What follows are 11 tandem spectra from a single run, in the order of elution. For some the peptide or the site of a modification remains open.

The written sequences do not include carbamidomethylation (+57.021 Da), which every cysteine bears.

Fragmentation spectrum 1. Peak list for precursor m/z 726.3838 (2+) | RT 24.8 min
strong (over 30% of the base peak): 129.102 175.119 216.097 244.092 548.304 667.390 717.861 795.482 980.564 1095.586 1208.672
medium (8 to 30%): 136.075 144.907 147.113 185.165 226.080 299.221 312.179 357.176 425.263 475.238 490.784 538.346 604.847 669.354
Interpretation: NEIDGQKEILHR, probability 0.99
Mass error: +0.1 ppm | Measured neutral mass: 1450.753 Da
What each peak is: [(175.119, "y1"), (216.097, "a2"), (226.080, "b2-H2O"), (244.092, "b2"), (312.179, "y2"), (357.176, "b3"), (425.263, "y3"), (490.784, "y8^2+"), (538.346, "y4"), (548.304, "y9^2+"), (604.847, "y10^2+"), (667.390, "y5"), (669.354, "y11^2+"), (717.861, "prec-NH3^2+"), (795.482, "y6"), (980.564, "y8"), (1095.586, "y9"), (1208.672, "y10")]

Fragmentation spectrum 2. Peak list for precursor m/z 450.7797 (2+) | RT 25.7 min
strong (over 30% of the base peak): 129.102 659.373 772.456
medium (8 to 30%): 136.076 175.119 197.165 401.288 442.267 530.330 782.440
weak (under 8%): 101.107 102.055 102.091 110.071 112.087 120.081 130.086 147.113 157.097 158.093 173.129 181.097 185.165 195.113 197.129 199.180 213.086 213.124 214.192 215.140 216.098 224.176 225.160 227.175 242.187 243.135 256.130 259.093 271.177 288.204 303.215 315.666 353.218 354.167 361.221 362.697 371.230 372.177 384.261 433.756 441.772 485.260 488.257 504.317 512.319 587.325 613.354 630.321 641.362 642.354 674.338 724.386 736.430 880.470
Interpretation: KLEELIR, probability 0.50; or KLEEILR, probability 0.50
The sequence fits with Ile and with Leu.
Measured neutral mass: 899.545 Da
What each peak is (top candidate): [(101.107, "a1"), (102.055, "imm. E"), (112.087, "imm. R-NH3"), (158.093, "y1-NH3"), (175.119, "y1"), (199.180, "int. LI-CO"), (214.192, "a2"), (215.140, "int. LE-CO"), (224.176, "b2-H2O"), (225.160, "b2-NH3"), (227.175, "int. LI"), (242.187, "b2"), (243.135, "int. LE"), (259.093, "int. EE"), (271.177, "y2-NH3"), (288.204, "y2"), (353.218, "b3-H2O"), (354.167, "int. LEE-H2O"), (371.230, "b3"), (372.177, "int. LEE"), (384.261, "y3-NH3"), (401.288, "y3"), (441.772, "prec-H2O^2+"), (442.267, "prec-NH3^2+"), (485.260, "int. LEEL"), (512.319, "y4-H2O"), (530.330, "y4"), (613.354, "b5"), (641.362, "y5-H2O"), (659.373, "y5"), (772.456, "y6")]

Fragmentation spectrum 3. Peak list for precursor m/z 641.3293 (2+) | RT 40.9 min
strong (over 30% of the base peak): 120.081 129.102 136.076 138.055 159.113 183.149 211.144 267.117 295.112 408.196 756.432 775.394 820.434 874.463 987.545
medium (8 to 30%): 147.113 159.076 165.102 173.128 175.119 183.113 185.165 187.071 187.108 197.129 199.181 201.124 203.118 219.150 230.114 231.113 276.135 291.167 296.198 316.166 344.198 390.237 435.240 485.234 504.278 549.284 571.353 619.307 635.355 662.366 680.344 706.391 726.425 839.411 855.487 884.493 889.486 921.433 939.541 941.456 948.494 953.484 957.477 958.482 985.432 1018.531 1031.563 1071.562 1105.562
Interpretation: M[Oxidation]FLVGVDNVGSK, probability 0.99
Mass error: +0.4 ppm | Measured neutral mass: 1280.644 Da
What each peak is: [(120.081, "imm. F"), (129.102, "y1-H2O"), (147.113, "y1"), (231.113, "b2-CH4SO"), (267.117, "a2"), (291.167, "y3"), (295.112, "b2"), (344.198, "b3-CH4SO"), (390.237, "y4"), (408.196, "b3"), (504.278, "y5"), (619.307, "y6"), (775.394, "y8"), (874.463, "y9"), (987.545, "y10")]

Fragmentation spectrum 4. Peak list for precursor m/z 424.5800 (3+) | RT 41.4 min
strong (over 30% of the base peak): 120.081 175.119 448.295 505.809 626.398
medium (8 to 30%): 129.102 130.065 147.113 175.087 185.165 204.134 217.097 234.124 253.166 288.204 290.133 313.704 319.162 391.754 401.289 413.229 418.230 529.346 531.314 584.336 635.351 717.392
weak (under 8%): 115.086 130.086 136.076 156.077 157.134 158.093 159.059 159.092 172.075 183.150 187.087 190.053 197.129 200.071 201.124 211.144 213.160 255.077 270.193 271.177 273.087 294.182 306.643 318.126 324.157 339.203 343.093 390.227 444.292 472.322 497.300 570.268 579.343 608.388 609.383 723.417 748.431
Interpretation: NFDLRPGAIIR, probability 0.99
Mass error: +2.8 ppm | Measured neutral mass: 1270.718 Da
What each peak is: [(120.081, "imm. F"), (158.093, "y1-NH3"), (175.119, "y1"), (234.124, "a2"), (270.193, "y2-H2O"), (271.177, "y2-NH3"), (288.204, "y2"), (313.704, "y6^2+"), (339.203, "int. PGAI"), (391.754, "y7^2+"), (401.289, "y3"), (448.295, "y8^2+"), (472.322, "y4"), (497.300, "y9-NH3^2+"), (505.809, "y9^2+"), (529.346, "y5"), (579.343, "y10^2+"), (626.398, "y6")]

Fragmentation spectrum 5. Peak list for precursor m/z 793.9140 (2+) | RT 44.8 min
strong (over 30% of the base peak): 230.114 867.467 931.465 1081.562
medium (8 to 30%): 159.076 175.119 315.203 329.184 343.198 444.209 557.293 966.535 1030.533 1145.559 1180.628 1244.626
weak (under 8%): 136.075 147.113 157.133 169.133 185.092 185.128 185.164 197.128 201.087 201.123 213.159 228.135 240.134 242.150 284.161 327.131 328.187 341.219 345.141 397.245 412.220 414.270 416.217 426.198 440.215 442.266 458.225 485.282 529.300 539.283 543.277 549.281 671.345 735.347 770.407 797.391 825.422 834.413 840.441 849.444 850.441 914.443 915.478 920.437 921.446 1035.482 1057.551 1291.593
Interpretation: TGAIVDVPVGEGM[Oxidation]LGR, probability 0.99
Mass error: +0.0 ppm | Measured neutral mass: 1585.813 Da
What each peak is: [(157.133, "int. AI-CO"), (159.076, "b2"), (169.133, "int. VP-CO"), (175.119, "y1"), (185.128, "int. AI"), (185.164, "int. IV-CO"), (197.128, "int. VP"), (213.159, "int. IV"), (230.114, "b3"), (242.150, "int. GAI"), (315.203, "a4"), (328.187, "int. IVD"), (341.219, "int. GAIV"), (343.198, "b4"), (414.270, "a5"), (440.215, "int. PVGEG"), (442.266, "b5"), (485.282, "y5-CH4SO"), (529.300, "a6"), (539.283, "b6-H2O"), (549.281, "y5"), (557.293, "b6"), (671.345, "y7-CH4SO"), (735.347, "y7"), (834.413, "y8"), (867.467, "y9-CH4SO"), (914.443, "y9-NH3"), (931.465, "y9"), (966.535, "y10-CH4SO"), (1030.533, "y10"), (1081.562, "y11-CH4SO"), (1145.559, "y11"), (1180.628, "y12-CH4SO"), (1244.626, "y12")]

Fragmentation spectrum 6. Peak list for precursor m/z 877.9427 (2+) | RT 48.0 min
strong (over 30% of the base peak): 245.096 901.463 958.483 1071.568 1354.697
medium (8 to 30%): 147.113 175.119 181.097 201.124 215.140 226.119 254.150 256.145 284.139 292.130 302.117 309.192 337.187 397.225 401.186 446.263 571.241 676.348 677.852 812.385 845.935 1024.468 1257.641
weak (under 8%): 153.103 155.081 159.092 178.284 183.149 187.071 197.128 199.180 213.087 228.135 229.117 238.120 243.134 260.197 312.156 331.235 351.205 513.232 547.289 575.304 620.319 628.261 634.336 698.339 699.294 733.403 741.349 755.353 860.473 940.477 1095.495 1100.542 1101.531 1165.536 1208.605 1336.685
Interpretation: VGPM[Oxidation]PWLGPQTDEAIK, probability 0.99
Mass error: -0.0 ppm | Measured neutral mass: 1753.871 Da
What each peak is: [(147.113, "y1"), (155.081, "int. GP"), (159.092, "imm. W"), (226.119, "int. PQ"), (245.096, "int. PM[Oxidation]"), (254.150, "b3"), (256.145, "int. PW-CO"), (260.197, "y2"), (284.139, "int. PW"), (302.117, "int. GPM[Oxidation]"), (331.235, "y3"), (337.187, "b4-CH4SO"), (397.225, "int. PWL"), (401.186, "b4"), (575.304, "y5"), (620.319, "y11-H2O^2+"), (676.348, "y6"), (677.852, "y12^2+"), (733.403, "b7-CH4SO"), (901.463, "y8"), (940.477, "y9-H2O"), (958.483, "y9"), (1071.568, "y10"), (1257.641, "y11"), (1336.685, "y12-H2O"), (1354.697, "y12")]

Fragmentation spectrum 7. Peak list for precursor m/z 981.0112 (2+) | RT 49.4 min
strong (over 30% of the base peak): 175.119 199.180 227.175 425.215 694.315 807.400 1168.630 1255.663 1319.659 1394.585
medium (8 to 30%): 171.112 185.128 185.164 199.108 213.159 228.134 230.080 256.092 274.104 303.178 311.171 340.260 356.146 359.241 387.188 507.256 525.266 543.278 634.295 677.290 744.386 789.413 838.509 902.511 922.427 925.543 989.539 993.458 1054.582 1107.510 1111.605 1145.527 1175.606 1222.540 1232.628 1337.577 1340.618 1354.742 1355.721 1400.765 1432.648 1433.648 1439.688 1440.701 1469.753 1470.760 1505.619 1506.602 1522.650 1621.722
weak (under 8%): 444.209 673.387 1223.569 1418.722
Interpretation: VGLGTDVSGGESPSM[Oxidation]LVAIR, probability 0.90
Mass error: +7.3 ppm | Measured neutral mass: 1960.008 Da
What each peak is: [(175.119, "y1"), (359.241, "y3"), (525.266, "b6-H2O"), (543.278, "b6"), (838.509, "y8-CH4SO"), (902.511, "y8"), (925.543, "y9-CH4SO"), (989.539, "y9"), (1054.582, "y10-CH4SO"), (1111.605, "y11-CH4SO"), (1168.630, "y12-CH4SO"), (1175.606, "y11"), (1232.628, "y12"), (1255.663, "y13-CH4SO"), (1319.659, "y13"), (1418.722, "y14"), (1469.753, "y15-CH4SO"), (1470.760, "y15-CH4SO iso1")]

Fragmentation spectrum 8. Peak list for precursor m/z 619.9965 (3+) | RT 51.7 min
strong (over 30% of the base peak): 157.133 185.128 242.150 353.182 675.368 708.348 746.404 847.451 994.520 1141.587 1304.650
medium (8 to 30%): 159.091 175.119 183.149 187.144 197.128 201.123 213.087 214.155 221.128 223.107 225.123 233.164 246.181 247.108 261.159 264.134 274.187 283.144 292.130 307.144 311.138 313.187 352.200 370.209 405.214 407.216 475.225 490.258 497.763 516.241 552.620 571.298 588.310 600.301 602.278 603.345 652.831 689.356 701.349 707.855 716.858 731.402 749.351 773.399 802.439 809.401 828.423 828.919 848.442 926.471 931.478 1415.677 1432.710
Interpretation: ALQLQYFFTAGKDEVK, probability 0.99
Mass error: +0.2 ppm | Measured neutral mass: 1856.968 Da
What each peak is: [(157.133, "a2"), (185.128, "b2"), (214.155, "int. LQ-CO"), (242.150, "int. LQ"), (246.181, "y2"), (264.134, "int. QY-CO"), (283.144, "int. YF-CO"), (292.130, "int. QY"), (311.138, "int. YF"), (313.187, "b3"), (370.209, "int. QLQ"), (405.214, "int. LQY"), (497.763, "y9^2+"), (571.298, "y10^2+"), (652.831, "y11^2+"), (675.368, "y6"), (707.855, "y12-H2O^2+"), (708.348, "y12-NH3^2+"), (716.858, "y12^2+"), (746.404, "y7"), (773.399, "y13^2+"), (828.423, "y14-H2O^2+"), (828.919, "y14-NH3^2+"), (847.451, "y8"), (994.520, "y9"), (1141.587, "y10"), (1304.650, "y11"), (1415.677, "y12-NH3"), (1432.710, "y12")]

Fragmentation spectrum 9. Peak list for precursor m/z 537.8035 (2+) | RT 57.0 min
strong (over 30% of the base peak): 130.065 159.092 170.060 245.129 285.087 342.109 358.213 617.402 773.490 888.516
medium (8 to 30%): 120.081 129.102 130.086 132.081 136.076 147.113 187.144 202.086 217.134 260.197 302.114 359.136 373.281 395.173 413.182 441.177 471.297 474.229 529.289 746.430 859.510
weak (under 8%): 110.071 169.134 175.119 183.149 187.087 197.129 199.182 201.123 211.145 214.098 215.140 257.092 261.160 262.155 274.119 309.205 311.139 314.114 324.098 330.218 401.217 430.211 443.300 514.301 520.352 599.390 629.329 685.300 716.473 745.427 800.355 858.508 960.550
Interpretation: WDGVPFILK, probability 0.99
Mass error: +1.4 ppm | Measured neutral mass: 1073.592 Da
What each peak is: [(120.081, "imm. F"), (129.102, "y1-H2O"), (130.086, "y1-NH3"), (147.113, "y1"), (159.092, "imm. W"), (169.134, "int. VP-CO"), (197.129, "int. VP"), (217.134, "int. PF-CO"), (245.129, "int. PF"), (260.197, "y2"), (261.160, "int. FI"), (274.119, "a2"), (302.114, "b2"), (309.205, "y5^2+"), (358.213, "int. PFI"), (359.136, "b3"), (373.281, "y3"), (401.217, "int. GVPF"), (471.297, "int. PFIL"), (520.352, "y4"), (529.289, "prec-NH3^2+"), (617.402, "y5"), (716.473, "y6"), (773.490, "y7"), (888.516, "y8")]

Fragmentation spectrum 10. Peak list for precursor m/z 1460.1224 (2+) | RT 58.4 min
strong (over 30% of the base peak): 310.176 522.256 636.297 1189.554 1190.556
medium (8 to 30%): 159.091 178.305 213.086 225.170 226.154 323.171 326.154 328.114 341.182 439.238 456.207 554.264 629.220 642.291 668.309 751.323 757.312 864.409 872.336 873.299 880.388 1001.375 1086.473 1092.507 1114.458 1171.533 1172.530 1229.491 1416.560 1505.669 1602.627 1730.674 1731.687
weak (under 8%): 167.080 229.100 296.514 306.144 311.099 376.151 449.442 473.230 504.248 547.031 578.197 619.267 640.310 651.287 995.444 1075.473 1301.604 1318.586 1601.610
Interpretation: KPDDWDDEIDGEWEPPMIDNPDYK, probability 0.99
Mass error: +2.5 ppm | Measured neutral mass: 2918.230 Da
What each peak is: [(159.091, "imm. W"), (213.086, "int. PD"), (226.154, "b2"), (229.100, "int. PM"), (310.176, "y2"), (323.171, "b3-H2O"), (326.154, "int. PPM"), (328.114, "int. PDD"), (341.182, "b3"), (376.151, "int. PDY"), (439.238, "int. PPMI"), (456.207, "b4"), (504.248, "y4-H2O"), (522.256, "y4"), (554.264, "int. PPMID"), (619.267, "y5-NH3"), (629.220, "int. PDDWD"), (636.297, "y5"), (642.291, "b5"), (668.309, "int. PPMIDN"), (751.323, "y6"), (757.312, "b6"), (864.409, "y7"), (872.336, "b7"), (995.444, "y8"), (1001.375, "b8"), (1075.473, "y9-NH3"), (1086.473, "a9"), (1092.507, "y9"), (1114.458, "b9"), (1171.533, "y10-H2O"), (1172.530, "y10-NH3"), (1189.554, "y10"), (1190.556, "y10 iso1"), (1229.491, "b10"), (1318.586, "y11"), (1601.610, "b13"), (1602.627, "b13 iso1"), (1730.674, "b14")]

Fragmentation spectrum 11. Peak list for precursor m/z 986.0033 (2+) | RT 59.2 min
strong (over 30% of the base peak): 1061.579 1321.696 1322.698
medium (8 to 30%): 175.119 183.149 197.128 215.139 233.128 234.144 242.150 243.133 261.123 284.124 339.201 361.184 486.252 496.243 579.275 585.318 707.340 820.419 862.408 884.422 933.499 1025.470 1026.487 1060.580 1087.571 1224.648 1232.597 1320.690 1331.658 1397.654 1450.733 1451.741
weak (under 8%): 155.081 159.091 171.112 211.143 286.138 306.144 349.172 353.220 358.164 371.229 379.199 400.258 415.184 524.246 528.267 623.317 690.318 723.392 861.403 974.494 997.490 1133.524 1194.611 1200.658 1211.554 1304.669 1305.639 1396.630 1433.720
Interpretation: KLEDVQNFILQM[Oxidation]FDSK, probability 0.90
Mass error: +5.1 ppm | Measured neutral mass: 1969.992 Da
What each peak is: [(234.144, "y2"), (349.172, "y3"), (353.220, "b3-H2O"), (371.229, "b3"), (486.252, "b4"), (496.243, "y4"), (579.275, "y5-CH4SO"), (585.318, "b5"), (820.419, "y7-CH4SO"), (884.422, "y7"), (933.499, "y8-CH4SO"), (974.494, "b8"), (997.490, "y8"), (1087.571, "b9"), (1194.611, "y10-CH4SO"), (1200.658, "b10")]

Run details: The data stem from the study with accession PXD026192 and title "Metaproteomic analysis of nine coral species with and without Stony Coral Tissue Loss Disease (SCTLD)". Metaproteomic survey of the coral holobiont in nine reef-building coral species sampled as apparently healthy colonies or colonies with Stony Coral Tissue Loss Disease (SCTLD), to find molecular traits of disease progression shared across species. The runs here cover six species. Sample conditions: organism: Meandrina meandrites; material: coral nubbin (tissue with skeleton). Digestion enzyme: trypsin. MS used: Orbitrap Fusion Lumos.